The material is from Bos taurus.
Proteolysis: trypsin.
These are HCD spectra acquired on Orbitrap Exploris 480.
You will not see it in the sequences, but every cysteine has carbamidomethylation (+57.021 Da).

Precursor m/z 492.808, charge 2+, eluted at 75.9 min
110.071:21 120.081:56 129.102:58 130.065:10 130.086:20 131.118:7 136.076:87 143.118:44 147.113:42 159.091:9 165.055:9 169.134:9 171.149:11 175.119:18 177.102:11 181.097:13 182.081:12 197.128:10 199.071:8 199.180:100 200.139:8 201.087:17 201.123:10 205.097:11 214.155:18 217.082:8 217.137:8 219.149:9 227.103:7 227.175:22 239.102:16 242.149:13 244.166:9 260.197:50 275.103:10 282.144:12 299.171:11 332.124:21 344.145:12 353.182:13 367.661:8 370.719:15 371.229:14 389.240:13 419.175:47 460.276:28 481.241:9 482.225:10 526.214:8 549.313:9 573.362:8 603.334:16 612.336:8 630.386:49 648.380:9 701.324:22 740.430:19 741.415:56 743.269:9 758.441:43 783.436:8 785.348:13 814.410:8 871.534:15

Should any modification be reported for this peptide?
No, none.

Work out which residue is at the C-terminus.
Lysine (K)

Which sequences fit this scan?
LLQGIAELK (very strong, 99%)

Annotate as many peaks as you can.
147.113 = y1; 260.197 = y2; 389.240 = y3; 460.276 = y4; 573.362 = y5; 630.386 = y6; 758.441 = y7; 871.534 = y8; 227.175 = b2; 129.102 = y1-18; 130.086 = y1-17; 371.229 = y3-18; 740.430 = y7-18; 741.415 = y7-17; 370.719 = y7-18^2+; 199.180 = a2; 242.149 = internal GIA; 299.171 = internal LQG

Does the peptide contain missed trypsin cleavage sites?
There are none.

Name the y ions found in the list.
y1, y2, y3, y4, y5, y6, y7 and y8.

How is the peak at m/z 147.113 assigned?
m/z 147.113 is identified as y1, representing the last residue (K), charge 1+.